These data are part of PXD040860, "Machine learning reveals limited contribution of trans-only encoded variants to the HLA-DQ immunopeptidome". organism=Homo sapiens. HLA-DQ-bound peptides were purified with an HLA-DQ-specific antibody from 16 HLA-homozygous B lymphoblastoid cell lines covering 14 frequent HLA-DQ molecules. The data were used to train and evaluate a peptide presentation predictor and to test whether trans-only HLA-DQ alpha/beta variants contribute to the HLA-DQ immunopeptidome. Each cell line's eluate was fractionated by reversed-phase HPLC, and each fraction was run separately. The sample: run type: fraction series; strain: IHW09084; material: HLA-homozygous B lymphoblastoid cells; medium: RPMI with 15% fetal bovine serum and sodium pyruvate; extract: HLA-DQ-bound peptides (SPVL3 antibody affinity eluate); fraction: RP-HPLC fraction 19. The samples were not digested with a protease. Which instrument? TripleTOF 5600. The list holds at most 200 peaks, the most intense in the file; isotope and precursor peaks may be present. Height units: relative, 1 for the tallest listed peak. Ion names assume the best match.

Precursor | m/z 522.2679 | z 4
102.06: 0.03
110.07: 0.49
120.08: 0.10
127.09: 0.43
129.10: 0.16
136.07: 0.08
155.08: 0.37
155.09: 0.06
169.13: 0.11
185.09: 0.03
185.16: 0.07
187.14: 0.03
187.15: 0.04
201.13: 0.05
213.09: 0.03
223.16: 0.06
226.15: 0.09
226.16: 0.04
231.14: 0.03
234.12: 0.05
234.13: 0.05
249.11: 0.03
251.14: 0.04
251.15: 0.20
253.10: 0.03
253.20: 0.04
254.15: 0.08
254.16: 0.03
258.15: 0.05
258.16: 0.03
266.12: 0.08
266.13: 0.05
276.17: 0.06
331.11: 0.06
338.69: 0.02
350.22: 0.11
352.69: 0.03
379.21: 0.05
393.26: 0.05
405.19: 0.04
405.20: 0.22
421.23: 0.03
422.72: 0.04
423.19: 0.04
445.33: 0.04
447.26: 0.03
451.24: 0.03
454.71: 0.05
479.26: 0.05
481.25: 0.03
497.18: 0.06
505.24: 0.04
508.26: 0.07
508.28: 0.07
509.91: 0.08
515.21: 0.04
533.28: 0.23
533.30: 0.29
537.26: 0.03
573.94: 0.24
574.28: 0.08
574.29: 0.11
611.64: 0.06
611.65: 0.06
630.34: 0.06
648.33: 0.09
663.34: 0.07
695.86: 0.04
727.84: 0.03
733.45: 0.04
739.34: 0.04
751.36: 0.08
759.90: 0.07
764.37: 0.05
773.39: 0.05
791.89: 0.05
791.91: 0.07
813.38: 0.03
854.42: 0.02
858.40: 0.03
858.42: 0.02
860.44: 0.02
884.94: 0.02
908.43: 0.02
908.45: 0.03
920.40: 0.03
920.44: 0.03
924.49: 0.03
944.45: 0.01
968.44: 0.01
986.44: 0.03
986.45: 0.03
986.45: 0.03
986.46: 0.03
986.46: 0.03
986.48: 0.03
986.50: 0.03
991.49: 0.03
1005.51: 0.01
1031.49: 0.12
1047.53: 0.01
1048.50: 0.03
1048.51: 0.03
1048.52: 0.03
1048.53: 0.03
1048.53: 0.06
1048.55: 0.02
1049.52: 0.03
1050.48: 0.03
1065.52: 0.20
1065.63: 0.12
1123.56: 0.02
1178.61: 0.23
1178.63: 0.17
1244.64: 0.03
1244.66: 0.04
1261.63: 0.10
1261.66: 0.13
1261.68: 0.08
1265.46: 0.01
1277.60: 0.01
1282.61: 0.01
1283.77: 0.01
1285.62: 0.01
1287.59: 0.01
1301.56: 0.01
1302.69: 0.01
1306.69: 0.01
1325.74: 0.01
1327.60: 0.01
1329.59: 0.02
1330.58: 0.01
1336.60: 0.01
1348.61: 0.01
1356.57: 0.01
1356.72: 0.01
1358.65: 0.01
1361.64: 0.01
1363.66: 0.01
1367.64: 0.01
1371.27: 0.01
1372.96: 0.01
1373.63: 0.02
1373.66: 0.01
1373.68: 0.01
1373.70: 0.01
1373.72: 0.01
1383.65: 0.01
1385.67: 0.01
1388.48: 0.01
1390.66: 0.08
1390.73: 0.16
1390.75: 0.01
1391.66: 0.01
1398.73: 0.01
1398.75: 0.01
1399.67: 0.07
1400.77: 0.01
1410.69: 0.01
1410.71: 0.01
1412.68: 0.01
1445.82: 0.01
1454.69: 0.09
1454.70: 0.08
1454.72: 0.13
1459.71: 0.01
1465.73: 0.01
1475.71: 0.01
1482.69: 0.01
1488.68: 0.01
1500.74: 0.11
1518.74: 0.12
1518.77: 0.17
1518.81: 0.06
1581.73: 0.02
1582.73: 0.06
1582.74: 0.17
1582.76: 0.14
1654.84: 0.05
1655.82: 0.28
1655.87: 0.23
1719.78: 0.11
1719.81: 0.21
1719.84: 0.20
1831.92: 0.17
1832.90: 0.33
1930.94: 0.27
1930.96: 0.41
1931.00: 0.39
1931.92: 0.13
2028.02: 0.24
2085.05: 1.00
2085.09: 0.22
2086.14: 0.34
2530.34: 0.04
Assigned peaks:
102.06 → immonium E
110.07 → immonium H
120.08 → immonium F
127.09 → a(2)
129.10 → y(1)-H2O
155.08 → b(2)
226.15 → a(3)
254.15 → b(3)
258.15 → y(2)-H2O
350.22 → internal VIH
454.71 → b(8)++
533.28 → y(9)++
533.30 → y(4)
573.94 → y(14)+++
574.28 → y(14)+++ iso1
611.64 → y(15)+++
648.33 → y(5)
663.34 → y(11)++
727.84 → y(12)++
791.89 → y(13)++
908.43 → b(8)
908.45 → y(15)-NH3++
991.49 → y(8)-NH3
1047.53 → y(9)-H2O
1048.51 → y(9)-NH3
1065.52 → y(9)
1178.63 → y(10)
1261.66 → y(11)-CH4SO
1282.61 → b(12)
1454.70 → y(12)
1518.77 → y(13)-CH4SO
1582.76 → y(13)
1655.82 → y(14)-CH4SO
1719.81 → y(14)
1832.90 → y(15)
Candidate: GPVIHQEM(ox)IGGFRDTREK, 0.99
Chemical formula: C89H144N28O28S
Calculated mass: 2085.0426 Da
Mass error: -0.0 ppm
Share of listed intensity explained: 33%
Protein: Complement C3 (C3, Q2UVX4)
Species: Bos taurus